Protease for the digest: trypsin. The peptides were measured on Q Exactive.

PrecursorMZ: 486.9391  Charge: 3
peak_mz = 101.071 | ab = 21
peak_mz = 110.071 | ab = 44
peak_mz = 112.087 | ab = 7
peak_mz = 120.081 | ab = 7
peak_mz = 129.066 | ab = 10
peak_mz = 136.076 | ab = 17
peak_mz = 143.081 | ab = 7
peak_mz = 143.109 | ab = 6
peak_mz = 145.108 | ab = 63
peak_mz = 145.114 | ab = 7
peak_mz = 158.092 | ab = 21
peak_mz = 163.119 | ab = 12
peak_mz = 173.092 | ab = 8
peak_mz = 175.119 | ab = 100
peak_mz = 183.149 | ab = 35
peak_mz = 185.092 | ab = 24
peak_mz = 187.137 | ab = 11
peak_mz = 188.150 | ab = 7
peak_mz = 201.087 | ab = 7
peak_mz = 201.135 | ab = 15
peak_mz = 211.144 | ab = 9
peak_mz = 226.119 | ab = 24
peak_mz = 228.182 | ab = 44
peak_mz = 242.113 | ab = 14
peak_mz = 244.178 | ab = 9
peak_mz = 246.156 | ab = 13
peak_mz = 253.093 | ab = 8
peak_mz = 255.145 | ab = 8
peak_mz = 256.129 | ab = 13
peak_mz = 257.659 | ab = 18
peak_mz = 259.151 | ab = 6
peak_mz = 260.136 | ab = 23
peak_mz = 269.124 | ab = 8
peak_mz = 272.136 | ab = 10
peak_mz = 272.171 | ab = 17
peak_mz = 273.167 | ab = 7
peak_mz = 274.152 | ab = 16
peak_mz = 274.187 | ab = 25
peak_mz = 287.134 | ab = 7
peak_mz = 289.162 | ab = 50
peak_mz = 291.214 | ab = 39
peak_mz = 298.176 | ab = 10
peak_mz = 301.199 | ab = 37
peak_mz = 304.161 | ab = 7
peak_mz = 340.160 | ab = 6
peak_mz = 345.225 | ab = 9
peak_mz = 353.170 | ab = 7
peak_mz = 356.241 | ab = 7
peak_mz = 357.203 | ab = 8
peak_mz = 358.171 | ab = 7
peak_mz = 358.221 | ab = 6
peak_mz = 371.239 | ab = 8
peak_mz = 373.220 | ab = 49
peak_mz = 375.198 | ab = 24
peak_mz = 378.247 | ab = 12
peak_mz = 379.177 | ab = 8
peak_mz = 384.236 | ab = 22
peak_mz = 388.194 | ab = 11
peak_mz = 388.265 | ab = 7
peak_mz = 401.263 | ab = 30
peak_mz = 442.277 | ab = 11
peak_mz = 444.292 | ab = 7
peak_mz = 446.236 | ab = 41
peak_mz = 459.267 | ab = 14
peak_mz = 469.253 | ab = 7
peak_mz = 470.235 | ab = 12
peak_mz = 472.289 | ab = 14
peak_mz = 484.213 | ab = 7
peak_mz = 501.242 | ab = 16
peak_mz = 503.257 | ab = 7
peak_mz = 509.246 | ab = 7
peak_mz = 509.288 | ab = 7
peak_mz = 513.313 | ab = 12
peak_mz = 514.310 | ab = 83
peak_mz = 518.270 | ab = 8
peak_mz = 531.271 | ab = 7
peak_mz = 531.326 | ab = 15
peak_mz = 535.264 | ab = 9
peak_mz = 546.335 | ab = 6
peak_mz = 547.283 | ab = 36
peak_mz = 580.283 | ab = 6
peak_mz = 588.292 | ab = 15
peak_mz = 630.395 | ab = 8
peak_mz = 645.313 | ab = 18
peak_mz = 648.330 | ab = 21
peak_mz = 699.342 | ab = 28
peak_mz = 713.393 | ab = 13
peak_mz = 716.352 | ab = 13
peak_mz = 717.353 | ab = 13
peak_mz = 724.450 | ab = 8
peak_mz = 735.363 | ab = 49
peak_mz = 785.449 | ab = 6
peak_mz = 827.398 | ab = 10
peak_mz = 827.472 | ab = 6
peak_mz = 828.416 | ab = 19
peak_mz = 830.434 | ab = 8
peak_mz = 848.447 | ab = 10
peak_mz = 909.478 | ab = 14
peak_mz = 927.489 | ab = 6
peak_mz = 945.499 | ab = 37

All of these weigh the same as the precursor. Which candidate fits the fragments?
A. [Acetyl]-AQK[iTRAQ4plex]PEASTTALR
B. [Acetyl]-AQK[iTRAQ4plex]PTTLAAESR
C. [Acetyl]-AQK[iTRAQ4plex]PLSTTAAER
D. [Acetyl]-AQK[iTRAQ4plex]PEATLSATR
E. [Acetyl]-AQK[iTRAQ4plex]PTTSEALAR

C, namely [Acetyl]-AQK[iTRAQ4plex]PLSTTAAER. b and y ions matched to peaks: 6 for A, 6 for B, 13 for C, 6 for D and 7 for E.

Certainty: secure, 99%
Peaks accounted for: 101.071 Imm-Q, 112.087 Imm-R-17, 145.108 whole tag, 158.092 y1-17, 175.119 y1, 242.113 b2, 257.659 b3^2, 287.134 y2-17, 298.176 internal PLS, 304.161 y2, 358.171 y3-17, 375.198 y3, 446.236 y4, 514.310 b3, 547.283 y5, 648.330 y6, 717.353 y7-18, 724.450 b5, 735.363 y7, 830.434 y8-18, 848.447 y8, 927.489 y9-18, 945.499 y9